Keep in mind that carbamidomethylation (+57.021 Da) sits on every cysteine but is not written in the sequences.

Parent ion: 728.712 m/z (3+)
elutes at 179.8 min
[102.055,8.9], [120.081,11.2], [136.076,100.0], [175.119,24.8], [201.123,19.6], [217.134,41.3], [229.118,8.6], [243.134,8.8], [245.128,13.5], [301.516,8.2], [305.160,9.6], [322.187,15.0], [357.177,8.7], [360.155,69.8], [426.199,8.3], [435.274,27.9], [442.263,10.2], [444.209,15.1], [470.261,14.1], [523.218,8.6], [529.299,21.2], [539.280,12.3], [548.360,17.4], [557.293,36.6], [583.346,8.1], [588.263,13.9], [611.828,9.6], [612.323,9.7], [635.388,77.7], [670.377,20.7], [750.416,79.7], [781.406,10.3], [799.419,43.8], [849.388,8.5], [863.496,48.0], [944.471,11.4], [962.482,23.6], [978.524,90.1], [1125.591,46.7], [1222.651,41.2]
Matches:
* SPTTGIIEYPFDLDSIIFR [99%]
PTMs: none
Monoisotopic mass: 2183.1150 Da
Explained intensity: 97%
Bonds covered: 14 of 18
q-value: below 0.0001
Neutral mass: 2183.114 Da
Order taken from the database: S1-G5
Ions assigned: 136.076: imm Y, 978.524: y(8), 750.416: y(6), 635.388: y(5), 360.155: internal-PFD, 863.496: y(7), 1125.591: y(9), 799.419: b(8), 217.134: internal-PF-CO, 1222.651: y(10), 557.293: b(6), 435.274: y(3), 175.119: y(1), 962.482: b(9), 529.299: a(6), 670.377: b(7), 201.123: internal-SI, 548.360: y(4), 444.209: b(5), 322.187: y(2), 470.261: internal-PTTGI, 588.263: internal-PFDLD, 245.128: internal-PF, 539.280: b(6)-H2O, 944.471: b(9)-H2O, 120.081: imm F, 781.406: b(8)-H2O, 305.160: y(2)-NH3, 611.828: y(10)++, 102.055: imm E, 243.134: internal-IE, 357.177: internal-PTTG, 523.218: internal-YPFD, 229.118: internal-DL, 426.199: b(5)-H2O, 583.346: internal-PTTGII

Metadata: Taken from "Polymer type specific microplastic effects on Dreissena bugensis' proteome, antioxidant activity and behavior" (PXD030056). The sample is from Dreissena rostriformis bugensis. Sample details: material: digestive gland. Peptides were produced with trypsin as the protease. For these measurements the instrument was Q Exactive HF-X.